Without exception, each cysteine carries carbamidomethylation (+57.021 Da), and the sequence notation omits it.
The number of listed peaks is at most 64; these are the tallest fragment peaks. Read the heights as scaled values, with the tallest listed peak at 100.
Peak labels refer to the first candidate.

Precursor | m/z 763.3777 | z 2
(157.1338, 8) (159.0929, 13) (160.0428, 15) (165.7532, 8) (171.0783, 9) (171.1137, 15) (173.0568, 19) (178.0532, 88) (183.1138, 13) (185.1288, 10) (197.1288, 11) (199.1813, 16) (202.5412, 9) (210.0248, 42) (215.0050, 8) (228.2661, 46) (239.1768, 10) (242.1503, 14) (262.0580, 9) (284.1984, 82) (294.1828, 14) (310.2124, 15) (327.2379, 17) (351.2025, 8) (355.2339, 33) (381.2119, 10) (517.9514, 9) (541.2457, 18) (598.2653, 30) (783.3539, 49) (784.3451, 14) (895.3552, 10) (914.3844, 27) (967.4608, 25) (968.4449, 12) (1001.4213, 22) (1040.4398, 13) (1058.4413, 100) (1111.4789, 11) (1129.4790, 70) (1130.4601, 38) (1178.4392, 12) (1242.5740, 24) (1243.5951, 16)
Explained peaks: 294.1828 -> y2 +FK | 381.2119 -> y3 +S | 541.2457 -> y4 +C | 598.2653 -> y5 +G | 783.3539 -> y7 +GQ | 914.3844 -> y8 +M | 1001.4213 -> y9 +S | 1058.4413 -> y10 +G | 1129.4790 -> y11 +A | 1242.5740 -> y12 +L | 171.1137 -> b2 +LG | 284.1984 -> b3 +I | 1040.4398 -> y10-H2O | 1111.4789 -> y11-H2O | 157.1338 -> internal LA-CO | 185.1288 -> internal LA | 242.1503 -> internal LAG | 355.2339 -> internal GILA
First choice: LGILAGSMGQGCSFK
Confidence: confident
Monoisotopic mass: 1524.7429 Da | Mass error: -1.3 ppm | Matched intensity: 53% | Bond coverage: 11 of 14 | Precursor neutral mass: 1524.741 Da | Stretches of unproven order: L1-G2, G9-Q10, F14-K15

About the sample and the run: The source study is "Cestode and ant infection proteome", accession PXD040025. Origin (species): Temnothorax nylanderi. Peptides were generated by digestion with trypsin. Instrument = Q Exactive HF; fragmentation = HCD.